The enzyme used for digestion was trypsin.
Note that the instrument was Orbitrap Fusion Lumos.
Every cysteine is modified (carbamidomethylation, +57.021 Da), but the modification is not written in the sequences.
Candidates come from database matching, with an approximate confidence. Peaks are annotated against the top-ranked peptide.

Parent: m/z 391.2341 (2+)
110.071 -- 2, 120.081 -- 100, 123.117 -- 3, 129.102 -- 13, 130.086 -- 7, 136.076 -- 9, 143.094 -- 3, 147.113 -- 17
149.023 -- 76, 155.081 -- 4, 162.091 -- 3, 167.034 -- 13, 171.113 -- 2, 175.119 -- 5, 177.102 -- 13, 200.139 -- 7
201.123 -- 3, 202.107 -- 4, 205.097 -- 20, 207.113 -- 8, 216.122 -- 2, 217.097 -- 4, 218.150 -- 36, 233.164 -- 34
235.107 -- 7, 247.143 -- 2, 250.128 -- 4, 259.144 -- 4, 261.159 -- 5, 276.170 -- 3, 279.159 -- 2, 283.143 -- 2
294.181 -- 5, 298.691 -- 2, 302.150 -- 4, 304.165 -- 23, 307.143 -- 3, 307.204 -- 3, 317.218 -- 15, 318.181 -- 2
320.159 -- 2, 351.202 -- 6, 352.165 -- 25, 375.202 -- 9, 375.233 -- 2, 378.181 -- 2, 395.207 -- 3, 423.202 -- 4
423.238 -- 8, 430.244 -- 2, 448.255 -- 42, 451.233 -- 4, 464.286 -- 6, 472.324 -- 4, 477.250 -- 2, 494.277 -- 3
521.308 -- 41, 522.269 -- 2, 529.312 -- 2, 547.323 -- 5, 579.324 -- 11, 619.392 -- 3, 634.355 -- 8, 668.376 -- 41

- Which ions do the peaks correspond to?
  y1 147.113, y2 218.150, y3 317.218, y4 464.286, y5 521.308, y6 668.376, b2 261.159, b3 318.181, y1-H2O 129.102, y1-NH3 130.086, y2-H2O 200.139, y2-NH3 201.123, a2 233.164, internal-VA 171.113, internal-FG-CO 177.102, internal-FG 205.097, internal-FV 247.143, internal-GFV 304.165, internal-FGF 352.165, internal-GFVA 375.202, internal-FGFV 451.233, imm. F 120.081

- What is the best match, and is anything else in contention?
  IFGFVAK - firm, 98%

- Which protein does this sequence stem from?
  Tensin-2 (TNS2, Q63HR2), residues 1365 to 1371 (other genes whose proteins hold it: 1).

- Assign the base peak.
  Peak at m/z 120.081, assigned imm. F: the immonium ion of phenylalanine.

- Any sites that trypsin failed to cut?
  No site was missed.

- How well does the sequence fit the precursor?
  The m/z should be 391.2340 in theory, so the error is +0.3 ppm.